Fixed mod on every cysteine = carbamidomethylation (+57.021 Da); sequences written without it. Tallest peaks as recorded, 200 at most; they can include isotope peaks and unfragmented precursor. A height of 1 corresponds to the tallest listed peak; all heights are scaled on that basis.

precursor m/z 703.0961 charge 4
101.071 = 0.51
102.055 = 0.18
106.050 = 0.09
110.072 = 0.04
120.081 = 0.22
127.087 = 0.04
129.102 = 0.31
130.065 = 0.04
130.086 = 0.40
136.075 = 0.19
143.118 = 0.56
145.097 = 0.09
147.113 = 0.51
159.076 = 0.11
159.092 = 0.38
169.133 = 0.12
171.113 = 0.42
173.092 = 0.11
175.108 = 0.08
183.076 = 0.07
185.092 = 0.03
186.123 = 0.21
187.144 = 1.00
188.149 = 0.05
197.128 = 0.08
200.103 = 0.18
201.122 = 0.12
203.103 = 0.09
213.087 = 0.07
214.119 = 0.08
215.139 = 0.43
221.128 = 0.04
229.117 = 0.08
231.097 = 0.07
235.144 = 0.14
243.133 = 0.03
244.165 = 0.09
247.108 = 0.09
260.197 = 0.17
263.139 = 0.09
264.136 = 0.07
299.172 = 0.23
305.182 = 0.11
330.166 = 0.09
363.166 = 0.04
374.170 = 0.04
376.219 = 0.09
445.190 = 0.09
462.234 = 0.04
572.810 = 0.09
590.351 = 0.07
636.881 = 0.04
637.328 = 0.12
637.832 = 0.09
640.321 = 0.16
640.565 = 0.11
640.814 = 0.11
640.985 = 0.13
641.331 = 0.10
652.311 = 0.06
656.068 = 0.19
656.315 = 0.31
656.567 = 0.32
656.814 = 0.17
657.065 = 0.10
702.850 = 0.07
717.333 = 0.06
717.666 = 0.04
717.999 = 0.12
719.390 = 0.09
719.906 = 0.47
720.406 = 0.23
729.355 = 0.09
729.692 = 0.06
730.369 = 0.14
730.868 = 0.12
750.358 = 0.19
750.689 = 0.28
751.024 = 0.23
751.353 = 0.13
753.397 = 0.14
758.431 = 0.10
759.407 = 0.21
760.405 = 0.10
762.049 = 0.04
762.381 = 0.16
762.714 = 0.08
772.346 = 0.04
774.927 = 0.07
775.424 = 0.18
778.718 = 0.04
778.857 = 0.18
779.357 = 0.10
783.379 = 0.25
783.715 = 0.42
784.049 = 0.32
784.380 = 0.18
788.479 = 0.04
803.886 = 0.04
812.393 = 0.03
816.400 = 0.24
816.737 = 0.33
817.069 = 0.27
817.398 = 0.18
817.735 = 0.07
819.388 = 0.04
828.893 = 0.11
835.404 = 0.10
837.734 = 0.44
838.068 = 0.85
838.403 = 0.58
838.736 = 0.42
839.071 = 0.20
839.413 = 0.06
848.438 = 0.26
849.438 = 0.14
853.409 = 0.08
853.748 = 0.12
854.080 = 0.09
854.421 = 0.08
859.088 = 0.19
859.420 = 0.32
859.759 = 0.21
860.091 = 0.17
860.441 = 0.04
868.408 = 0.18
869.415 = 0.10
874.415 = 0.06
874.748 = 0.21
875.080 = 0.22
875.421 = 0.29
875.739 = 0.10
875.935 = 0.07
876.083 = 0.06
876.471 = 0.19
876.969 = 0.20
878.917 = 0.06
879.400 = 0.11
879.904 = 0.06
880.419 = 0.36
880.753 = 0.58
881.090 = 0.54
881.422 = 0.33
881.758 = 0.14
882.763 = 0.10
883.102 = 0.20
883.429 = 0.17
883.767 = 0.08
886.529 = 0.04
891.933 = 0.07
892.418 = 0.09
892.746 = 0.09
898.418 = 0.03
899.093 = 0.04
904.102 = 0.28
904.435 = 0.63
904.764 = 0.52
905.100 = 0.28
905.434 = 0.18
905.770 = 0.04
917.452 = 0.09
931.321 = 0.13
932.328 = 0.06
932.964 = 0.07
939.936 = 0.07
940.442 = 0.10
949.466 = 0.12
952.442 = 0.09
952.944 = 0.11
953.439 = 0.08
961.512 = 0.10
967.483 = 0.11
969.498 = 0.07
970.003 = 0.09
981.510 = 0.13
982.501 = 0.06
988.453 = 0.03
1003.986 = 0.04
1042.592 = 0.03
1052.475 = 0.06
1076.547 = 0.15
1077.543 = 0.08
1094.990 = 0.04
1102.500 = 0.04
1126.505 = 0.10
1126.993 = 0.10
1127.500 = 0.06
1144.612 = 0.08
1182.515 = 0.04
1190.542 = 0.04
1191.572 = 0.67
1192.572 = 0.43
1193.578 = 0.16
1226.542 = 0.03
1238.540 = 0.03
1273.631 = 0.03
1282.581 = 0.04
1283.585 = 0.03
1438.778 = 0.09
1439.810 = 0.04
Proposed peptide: VAQYVVREEEM[Oxidation]GEEEEVEREIIK [0.99]
Molecular formula: C119H193N31O45S
Monoisotopic mass: 2808.3488 Da
Taxon: Homo sapiens
Order not fixed by the main ion series: R7-E9, G12-E13, V17-E20
Ions assigned: imm. Q = 101.071, imm. E = 102.055, y1-18 = 129.102, y1-17 = 130.086, imm. Y = 136.075, a2 = 143.118, y1 = 147.113, b2 = 171.113, y3(2+) = 187.144, y2 = 260.197, b3 = 299.172, internal AQY = 363.166, b4 = 462.234, y9(2+) = 572.810, y10(2+) = 637.328, y10(2+) M+1 = 637.832, y17(3+) = 717.333, y17(3+) M+1 = 717.666, y12(2+) = 730.369, y12(2+) M+1 = 730.868, y18(3+) = 750.358, y18(3+) M+1 = 750.689, y18(3+) M+2 = 751.024, y18(3+) M+3 = 751.353, y19(3+) = 783.379, y19(3+) M+1 = 783.715, y19(3+) M+2 = 784.049, y19(3+) M+3 = 784.380, y13(2+) = 803.886, y20(3+) = 837.734, y20(3+) M+1 = 838.068, y20(3+) M+2 = 838.403, y20(3+) M+3 = 838.736, y14(2+) = 868.408, y21(3+) = 880.419, y21(3+) M+1 = 880.753, y21(3+) M+2 = 881.090, y21(3+) M+3 = 881.422, y7 = 886.529, y22(3+) = 904.102, y22(3+) M+1 = 904.435, y22(3+) M+2 = 904.764, y22(3+) M+3 = 905.100, y16-18(2+) = 988.453, y9 = 1144.612

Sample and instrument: The sample was prepared from Homo sapiens. The digestion used trypsin. Fragmentation: HCD.